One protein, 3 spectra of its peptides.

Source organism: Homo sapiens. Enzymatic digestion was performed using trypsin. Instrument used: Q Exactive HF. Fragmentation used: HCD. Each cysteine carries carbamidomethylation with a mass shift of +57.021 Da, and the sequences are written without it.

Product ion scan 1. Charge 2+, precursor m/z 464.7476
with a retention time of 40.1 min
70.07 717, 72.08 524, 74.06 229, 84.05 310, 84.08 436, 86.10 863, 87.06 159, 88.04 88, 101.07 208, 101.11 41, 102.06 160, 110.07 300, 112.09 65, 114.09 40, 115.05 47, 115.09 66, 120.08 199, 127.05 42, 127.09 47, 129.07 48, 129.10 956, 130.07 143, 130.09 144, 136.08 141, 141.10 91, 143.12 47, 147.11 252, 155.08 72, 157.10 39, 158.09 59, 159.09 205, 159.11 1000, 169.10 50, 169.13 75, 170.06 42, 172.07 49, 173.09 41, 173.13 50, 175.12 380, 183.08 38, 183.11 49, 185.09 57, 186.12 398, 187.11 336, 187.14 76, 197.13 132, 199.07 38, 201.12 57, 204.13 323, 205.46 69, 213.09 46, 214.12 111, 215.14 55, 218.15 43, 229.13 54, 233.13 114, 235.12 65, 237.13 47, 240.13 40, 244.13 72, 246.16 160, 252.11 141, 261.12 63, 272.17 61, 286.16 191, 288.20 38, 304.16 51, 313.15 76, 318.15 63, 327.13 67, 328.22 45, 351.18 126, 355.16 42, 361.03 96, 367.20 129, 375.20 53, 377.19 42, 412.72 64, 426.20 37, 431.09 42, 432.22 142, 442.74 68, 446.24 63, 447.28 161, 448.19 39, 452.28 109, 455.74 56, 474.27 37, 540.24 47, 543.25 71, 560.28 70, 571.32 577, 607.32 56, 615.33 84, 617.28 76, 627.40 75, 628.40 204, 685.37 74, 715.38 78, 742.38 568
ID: SVGNPVEAR
Probability: 99%
Peak identities: immonium P 70.07, immonium V 72.08, immonium E-H2O 84.05, immonium N 87.06, immonium E 102.06, immonium R-NH3 112.09, y1-NH3+ 158.09, a2+ 159.11, b2-H2O+ 169.10, y1+ 175.12, b2+ 187.11, y2-NH3+ 229.13, b3+ 244.13, y2+ 246.16, y5++ 286.16, y3+ 375.20, y8-NH3++ 412.72, precursor-H2O++ 455.74, y4+ 474.27, y5+ 571.32, y6+ 685.37, y7+ 742.38

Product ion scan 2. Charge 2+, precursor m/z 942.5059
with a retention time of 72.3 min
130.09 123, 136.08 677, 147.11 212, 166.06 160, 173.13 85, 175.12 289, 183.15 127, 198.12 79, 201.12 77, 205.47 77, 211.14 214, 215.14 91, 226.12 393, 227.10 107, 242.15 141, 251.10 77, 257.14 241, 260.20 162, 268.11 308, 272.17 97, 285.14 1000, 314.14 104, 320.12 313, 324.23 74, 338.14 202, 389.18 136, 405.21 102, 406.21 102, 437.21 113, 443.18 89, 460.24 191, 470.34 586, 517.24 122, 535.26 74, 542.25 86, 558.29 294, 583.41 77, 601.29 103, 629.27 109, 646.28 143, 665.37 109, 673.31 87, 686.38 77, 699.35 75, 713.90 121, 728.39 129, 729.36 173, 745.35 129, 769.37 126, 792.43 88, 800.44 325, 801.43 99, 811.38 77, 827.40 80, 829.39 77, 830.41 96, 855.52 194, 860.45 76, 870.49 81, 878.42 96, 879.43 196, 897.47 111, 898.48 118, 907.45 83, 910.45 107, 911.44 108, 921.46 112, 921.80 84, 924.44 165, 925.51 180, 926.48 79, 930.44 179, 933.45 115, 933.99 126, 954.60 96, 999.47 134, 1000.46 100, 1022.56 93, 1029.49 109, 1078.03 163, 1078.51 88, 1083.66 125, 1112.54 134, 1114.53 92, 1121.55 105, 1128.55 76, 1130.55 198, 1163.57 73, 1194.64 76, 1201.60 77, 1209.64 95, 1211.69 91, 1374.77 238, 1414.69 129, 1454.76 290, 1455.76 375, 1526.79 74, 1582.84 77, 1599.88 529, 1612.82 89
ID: FHPQYQEVNGTLPLIK
Probability: 99%
Peak identities: y1-NH3+ 130.09, immonium Y 136.08, y1+ 147.11, a2+ 257.14, y2+ 260.20, b2+ 285.14, internal LPL 324.23, internal PQY 389.18, y4+ 470.34, y5+ 583.41, internal PQYQE 646.28, b5+ 673.31, internal PQYQEV 745.35, y14++ 800.44, y8+ 855.52, b15-H2O++ 860.45, precursor-NH3++ 933.99, y9+ 954.60, b8+ 1029.49, y10+ 1083.66, y11+ 1211.69, y12+ 1374.77, b12+ 1414.69, y14-NH3+ 1582.84, y14+ 1599.88

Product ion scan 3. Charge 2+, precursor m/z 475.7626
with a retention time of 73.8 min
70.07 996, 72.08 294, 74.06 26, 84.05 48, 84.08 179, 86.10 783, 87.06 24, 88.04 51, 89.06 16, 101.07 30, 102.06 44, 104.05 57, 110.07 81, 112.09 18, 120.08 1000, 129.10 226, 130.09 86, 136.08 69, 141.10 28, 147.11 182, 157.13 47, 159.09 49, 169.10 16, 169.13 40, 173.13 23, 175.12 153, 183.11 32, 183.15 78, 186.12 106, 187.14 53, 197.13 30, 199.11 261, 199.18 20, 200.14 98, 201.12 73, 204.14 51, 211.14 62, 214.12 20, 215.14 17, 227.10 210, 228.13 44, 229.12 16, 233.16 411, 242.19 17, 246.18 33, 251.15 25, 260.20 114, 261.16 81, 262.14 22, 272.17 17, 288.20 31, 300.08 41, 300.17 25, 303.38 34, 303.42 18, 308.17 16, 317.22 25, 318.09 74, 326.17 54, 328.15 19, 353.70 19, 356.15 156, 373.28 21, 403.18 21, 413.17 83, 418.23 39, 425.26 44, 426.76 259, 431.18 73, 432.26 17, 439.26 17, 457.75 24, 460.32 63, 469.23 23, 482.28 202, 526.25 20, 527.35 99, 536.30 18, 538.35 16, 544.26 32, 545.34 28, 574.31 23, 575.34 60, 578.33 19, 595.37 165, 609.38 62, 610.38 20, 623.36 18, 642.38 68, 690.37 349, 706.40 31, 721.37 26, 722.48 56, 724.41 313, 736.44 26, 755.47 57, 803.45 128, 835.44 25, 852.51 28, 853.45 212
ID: FLDDSILK
Probability: 99%
Peak identities: immonium K-NH3 84.08, immonium L/I 86.10, immonium D 88.04, immonium F 120.08, y1-H2O+ 129.10, y1-NH3+ 130.09, y1+ 147.11, a2+ 233.16, y2-H2O+ 242.19, y2+ 260.20, b2+ 261.16, internal DDS-H2O 300.08, internal DDS 318.09, y3+ 373.28, internal LDDS 431.18, y4+ 460.32, y5+ 575.34, y6+ 690.37, y7+ 803.45

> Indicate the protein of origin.
Sacsin (SACS, Q9NZJ4).